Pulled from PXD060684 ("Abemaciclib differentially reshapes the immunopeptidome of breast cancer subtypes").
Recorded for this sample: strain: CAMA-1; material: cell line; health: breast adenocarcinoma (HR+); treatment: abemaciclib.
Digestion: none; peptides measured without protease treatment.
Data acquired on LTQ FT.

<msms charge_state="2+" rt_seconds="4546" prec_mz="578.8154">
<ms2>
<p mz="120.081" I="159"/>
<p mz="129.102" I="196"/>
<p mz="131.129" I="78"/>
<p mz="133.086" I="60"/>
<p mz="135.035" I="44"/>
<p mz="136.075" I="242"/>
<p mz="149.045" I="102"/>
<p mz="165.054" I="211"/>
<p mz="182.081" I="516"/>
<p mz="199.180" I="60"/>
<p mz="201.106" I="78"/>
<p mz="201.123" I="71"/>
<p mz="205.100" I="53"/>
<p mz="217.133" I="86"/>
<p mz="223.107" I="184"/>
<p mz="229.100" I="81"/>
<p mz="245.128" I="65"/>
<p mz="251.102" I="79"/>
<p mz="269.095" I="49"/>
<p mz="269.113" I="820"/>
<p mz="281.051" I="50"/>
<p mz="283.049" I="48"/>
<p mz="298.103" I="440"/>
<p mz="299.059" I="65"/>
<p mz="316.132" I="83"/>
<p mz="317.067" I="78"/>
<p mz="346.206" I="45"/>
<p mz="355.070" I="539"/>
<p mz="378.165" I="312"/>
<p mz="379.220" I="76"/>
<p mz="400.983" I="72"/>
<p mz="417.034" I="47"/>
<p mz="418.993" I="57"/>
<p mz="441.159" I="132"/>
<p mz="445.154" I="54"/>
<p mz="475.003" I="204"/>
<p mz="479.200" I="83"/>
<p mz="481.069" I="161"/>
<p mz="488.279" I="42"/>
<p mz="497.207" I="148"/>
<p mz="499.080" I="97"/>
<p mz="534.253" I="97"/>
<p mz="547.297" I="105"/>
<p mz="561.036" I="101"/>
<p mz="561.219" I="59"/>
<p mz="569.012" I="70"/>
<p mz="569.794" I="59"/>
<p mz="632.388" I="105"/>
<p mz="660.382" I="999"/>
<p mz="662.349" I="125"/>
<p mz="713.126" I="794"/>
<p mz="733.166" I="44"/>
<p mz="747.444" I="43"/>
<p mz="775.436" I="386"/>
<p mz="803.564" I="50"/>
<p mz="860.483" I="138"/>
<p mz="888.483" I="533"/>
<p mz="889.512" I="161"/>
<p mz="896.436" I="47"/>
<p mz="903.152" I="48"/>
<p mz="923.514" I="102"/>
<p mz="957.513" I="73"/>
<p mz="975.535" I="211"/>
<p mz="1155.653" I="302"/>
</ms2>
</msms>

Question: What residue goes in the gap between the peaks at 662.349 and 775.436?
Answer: Taking the difference yields 113.087, in agreement with leucine or isoleucine (L/I), residue mass 113.084.

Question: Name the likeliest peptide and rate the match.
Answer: KLYQEIISY
Reliability: very strong, 98%
Other possibilities: nothing close

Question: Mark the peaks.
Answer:
Imm-Y	136.08
y1	182.08
y2-18	251.10
y2	269.11
b8^2+	488.28
int. LYQE	534.25
b5	662.35
a6	747.44
b6	775.44

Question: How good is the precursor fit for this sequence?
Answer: The expected m/z is 578.8161, making the error -1.1 ppm.